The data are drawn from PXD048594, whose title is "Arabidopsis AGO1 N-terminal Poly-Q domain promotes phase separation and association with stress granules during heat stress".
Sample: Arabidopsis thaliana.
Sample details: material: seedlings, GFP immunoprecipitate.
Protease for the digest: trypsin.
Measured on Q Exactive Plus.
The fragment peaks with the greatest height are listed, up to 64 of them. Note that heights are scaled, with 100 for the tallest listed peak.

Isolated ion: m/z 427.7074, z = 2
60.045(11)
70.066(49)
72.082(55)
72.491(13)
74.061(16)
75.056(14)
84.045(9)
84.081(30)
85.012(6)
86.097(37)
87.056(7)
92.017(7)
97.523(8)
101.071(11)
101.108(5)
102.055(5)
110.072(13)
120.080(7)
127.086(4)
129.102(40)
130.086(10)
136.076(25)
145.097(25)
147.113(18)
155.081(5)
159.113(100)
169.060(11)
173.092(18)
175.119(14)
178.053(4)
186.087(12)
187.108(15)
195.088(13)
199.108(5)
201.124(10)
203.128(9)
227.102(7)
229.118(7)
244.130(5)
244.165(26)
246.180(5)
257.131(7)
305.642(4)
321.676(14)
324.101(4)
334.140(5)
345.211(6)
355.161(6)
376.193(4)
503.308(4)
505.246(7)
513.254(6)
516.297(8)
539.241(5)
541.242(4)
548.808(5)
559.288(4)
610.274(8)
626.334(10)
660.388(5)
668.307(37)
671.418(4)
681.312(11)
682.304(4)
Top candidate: SVYC[Carbamidomethyl]TPK
Probability correct: 0.99
PTMs: carbamidomethylation on C4
Calculated monoisotopic mass: 853.4004 Da
Precursor error: -0.2 ppm
Matched intensity: 53%
Bond coverage: 5 of 6
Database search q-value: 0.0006
Measured neutral mass: 853.400 Da
Explained peaks:
159.113: a2
72.082: immonium V
70.066: immonium P
129.102: y1-H2O
668.307: y5
84.081: immonium K-NH3
244.165: y2
136.076: immonium Y
147.113: y1
74.061: immonium T
187.108: b2
60.045: a1
130.086: y1-NH3
505.246: y4
345.211: y3
199.108: int TP
101.108: immonium K
324.101: int YC[Carbamidomethyl]